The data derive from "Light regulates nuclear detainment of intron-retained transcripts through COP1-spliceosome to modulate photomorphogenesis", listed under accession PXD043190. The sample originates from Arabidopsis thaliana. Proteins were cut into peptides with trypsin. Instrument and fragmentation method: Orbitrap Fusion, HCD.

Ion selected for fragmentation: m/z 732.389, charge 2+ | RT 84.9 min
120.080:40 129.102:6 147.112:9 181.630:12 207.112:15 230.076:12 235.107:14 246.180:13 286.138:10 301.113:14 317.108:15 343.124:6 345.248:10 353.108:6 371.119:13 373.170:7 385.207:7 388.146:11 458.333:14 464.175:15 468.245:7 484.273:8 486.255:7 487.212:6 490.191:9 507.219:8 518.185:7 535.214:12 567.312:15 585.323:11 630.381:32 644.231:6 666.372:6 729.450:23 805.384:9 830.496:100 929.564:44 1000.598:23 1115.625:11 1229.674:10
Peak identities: y1 +K (147.112), y2 +V (246.180), y3 +V (345.248), y4 +L (458.333), y6 +GD (630.381), y7 +V (729.450), y8 +T (830.496), y9 +V (929.564), y10 +A (1000.598), y11 +D (1115.625), y12 +N (1229.674), b2 +FS (235.107), b4 +ND (464.175), b5 +A (535.214), y1-18 (129.102), b5-17 (518.185), a2 (207.112), a5 (507.219), int(ND) (230.076), int(DAV) (286.138), int(NDA) (301.113), int(SND) (317.108), int(TVGD) (373.170), int(VGDL) (385.207), int(SNDA) (388.146), Imm-F (120.080)
Potential peptides:
1. FSNDAVTVGDLVVK	0.99
Calculated mass: 1462.7668 Da
Backbone bonds with an ion: 11 of 13
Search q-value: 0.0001
Measured neutral mass: 1462.763 Da
Cleavage: one end was not made by the enzyme
Stretches of unproven order: F1-S2, G9-D10